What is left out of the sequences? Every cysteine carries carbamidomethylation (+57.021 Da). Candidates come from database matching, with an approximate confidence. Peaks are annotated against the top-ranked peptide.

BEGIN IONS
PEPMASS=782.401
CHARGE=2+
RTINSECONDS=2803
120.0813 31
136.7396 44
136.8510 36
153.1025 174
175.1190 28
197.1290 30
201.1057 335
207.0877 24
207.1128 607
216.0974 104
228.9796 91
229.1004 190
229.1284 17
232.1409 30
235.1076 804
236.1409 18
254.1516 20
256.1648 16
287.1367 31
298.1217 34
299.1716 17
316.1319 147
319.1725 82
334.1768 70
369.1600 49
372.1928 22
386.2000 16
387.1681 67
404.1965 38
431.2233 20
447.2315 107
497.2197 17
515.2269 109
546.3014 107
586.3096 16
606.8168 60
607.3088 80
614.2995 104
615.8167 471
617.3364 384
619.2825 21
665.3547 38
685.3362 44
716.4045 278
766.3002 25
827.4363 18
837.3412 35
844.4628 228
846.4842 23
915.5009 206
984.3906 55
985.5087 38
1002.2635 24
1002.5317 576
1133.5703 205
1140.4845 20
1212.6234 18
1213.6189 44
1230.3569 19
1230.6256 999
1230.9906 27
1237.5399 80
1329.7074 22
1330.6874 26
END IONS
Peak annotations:
175.1190  y1 +R
232.1409  y2 +G
319.1725  y3 +S
447.2315  y4 +Q
546.3014  y5 +V
617.3364  y6 +A
716.4045  y7 +V
844.4628  y8 +Q
915.5009  y9 +A
1002.5317  y10 +S
1133.5703  y11 +M
1230.6256  y12 +P
615.8167  y12²⁺
665.3547  y13²⁺ +V
235.1076  b2 +SF
334.1768  b3 +V
827.4363  y8-NH3
985.5087  y10-NH3
1212.6234  y12-H2O
606.8168  y12-H2O²⁺
607.3088  y12-NH3²⁺
207.1128  a2
197.1290  int. VP
201.1057  int. PM-CO
216.0974  int. QS
229.1004  int. PM
287.1367  int. SAQ
298.1217  int. PMS-H2O
299.1716  int. AQV
316.1319  int. PMS
387.1681  int. PMSA
515.2269  int. PMSAQ
614.2995  int. PMSAQV
120.0813  imm F
Peptide matches:
* SFVPMSAQVAVQSGR	almost certain, 99%
Modifications: none
Calculated mass: 1562.7875 Da
Explained intensity: 86%
Backbone bonds with an ion: 13 of 14
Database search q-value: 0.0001
Stretches of unproven order: S1-F2

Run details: Conditions of this sample: organism: Metallosphaera javensis; material: whole cells; treatment: none (host monoculture). The peptides result from digestion with trypsin. MS2 spectra: HCD, acquired on Orbitrap Exploris 480.